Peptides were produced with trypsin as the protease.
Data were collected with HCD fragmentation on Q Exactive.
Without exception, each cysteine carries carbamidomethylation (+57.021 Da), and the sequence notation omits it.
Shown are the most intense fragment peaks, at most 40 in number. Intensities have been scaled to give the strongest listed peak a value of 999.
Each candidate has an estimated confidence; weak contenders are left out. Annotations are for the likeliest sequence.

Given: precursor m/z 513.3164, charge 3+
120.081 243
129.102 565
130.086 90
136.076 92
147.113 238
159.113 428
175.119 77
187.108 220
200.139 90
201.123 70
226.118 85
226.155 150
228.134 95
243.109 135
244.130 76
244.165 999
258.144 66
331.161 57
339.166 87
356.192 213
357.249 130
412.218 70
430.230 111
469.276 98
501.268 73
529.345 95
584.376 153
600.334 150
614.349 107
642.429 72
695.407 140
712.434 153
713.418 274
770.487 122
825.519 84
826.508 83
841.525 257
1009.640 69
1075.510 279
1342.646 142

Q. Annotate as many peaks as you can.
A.
mz,ion
244.165,y2
129.102,y1-H2O
159.113,a2
713.418,b7
147.113,y1
187.108,b2
356.192,LQN internal
584.376,y5
712.434,y6
226.155,y2-H2O
600.334,b6
695.407,b7-H2O
243.109,QN internal
357.249,y3
430.230,b4
469.276,LLQN internal
228.134,NL internal
200.139,NL-CO internal
130.086,y1-NH3
825.519,y7
826.508,b8
244.130,DK internal
412.218,b4-H2O
1009.640,y9
331.161,SDK internal

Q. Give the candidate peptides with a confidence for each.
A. VSDKVALLQNLLPK
Match confidence: secure, 99%

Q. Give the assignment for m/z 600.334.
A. m/z 600.334, ion b6, the first 6 residues (VSDKVA), charge 1+.